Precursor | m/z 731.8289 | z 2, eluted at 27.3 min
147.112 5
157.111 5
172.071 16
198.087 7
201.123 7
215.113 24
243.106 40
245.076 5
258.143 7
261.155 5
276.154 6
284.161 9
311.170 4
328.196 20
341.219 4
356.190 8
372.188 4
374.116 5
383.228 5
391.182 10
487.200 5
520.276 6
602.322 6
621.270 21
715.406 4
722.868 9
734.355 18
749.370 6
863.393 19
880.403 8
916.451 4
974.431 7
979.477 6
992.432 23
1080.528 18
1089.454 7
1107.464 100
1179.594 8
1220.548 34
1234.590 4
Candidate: GGGAIDEELTEDEK
Confidence in the match: 99%
Modifications: none
Molecular formula: C59H95N15O28
Calculated mass: 1461.6471 Da
Cleavages seen: 10 of 13
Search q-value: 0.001
Source protein: (thale cress) hypothetical protein (At5g18540, A0A178ULJ7)
Protein positions: 2-15
Species: Arabidopsis thaliana
Order not fixed by the main ion series: T10-E11
Labelled peaks:
  147.112 y1
  172.071 b3
  215.113 a4
  243.106 b4
  245.076 int. DE
  258.143 y2-18
  276.154 y2
  328.196 a5
  356.190 b5
  374.116 int. DEE
  391.182 y3
  487.200 int. IDEE
  621.270 y5
  734.355 y6
  863.393 y7
  974.431 y8-18
  992.432 y8
  1089.454 y9-18
  1107.464 y9
  1220.548 y10

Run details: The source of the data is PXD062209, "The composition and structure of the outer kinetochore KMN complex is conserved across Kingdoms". organism=Arabidopsis thaliana. The sample: material: cell suspension culture; extract: GSrhino affinity purification, on-bead digest. Proteins were digested with trypsin. Acquisition was done on Q Exactive.